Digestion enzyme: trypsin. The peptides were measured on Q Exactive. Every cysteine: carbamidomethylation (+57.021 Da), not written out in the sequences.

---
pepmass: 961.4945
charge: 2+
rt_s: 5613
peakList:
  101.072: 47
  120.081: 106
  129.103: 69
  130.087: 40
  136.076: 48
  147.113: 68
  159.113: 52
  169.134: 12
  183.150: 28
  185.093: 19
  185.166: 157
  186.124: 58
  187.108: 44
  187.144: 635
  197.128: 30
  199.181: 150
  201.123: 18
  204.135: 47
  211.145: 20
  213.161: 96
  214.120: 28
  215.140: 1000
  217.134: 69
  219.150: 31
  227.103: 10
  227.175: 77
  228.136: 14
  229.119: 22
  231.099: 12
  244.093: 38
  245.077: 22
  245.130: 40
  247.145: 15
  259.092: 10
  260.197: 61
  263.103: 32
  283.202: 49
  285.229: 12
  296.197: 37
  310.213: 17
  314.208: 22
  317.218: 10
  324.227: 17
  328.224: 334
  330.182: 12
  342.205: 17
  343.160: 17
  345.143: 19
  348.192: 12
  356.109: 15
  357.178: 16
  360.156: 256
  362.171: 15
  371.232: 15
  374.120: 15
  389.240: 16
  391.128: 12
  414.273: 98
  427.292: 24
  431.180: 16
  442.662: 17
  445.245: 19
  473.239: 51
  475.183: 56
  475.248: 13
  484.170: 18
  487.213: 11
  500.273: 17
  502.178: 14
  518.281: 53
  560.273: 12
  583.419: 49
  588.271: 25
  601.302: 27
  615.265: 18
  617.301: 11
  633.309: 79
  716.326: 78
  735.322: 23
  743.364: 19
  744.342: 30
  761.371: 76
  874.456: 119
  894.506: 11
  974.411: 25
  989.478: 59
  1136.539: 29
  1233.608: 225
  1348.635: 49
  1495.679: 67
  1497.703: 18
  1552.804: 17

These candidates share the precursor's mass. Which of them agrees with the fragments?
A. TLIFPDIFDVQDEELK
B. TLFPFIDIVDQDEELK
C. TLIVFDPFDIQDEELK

Option C. Count of matched b and y ions: 8 for A, 7 for B and 16 for C.

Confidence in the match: very strong
Assignments: 101.072 Q immonium; 120.081 F immonium; 129.103 y1-H2O+; 130.087 y1-NH3+; 147.113 y1+; 185.166 int. IV-CO; 187.144 a2+; 197.128 b2-H2O+; 199.181 int. LI-CO; 201.123 int. DI-CO; 213.161 int. IV; 215.140 b2+; 217.134 int. PF-CO; 219.150 int. VF-CO; 227.175 int. LI; 229.119 int. DI; 231.099 int. EE-CO; 244.093 int. QD; 245.077 int. DE; 245.130 int. PF; 247.145 int. VF; 259.092 int. EE; 260.197 y2+; 263.103 int. FD; 310.213 b3-H2O+; 328.224 b3+; 356.109 int. DEE-H2O; 357.178 int. DIQ; 360.156 int. FDP; 362.171 int. VFD; 371.232 y3-H2O+; 374.120 int. DEE; 389.240 y3+; 427.292 b4+; 473.239 int. PFDI; 475.183 int. DPFD; 500.273 y4-H2O+; 502.178 int. QDEE; 518.281 y4+; 560.273 y9-NH3++; 601.302 int. PFDIQ; 617.301 y10++; 633.309 y5+; 716.326 int. PFDIQD; 743.364 y6-H2O+; 744.342 y6-NH3+; 761.371 y6+; 874.456 y7+; 989.478 y8+; 1136.539 y9+; 1233.608 y10+; 1348.635 y11+; 1495.679 y12+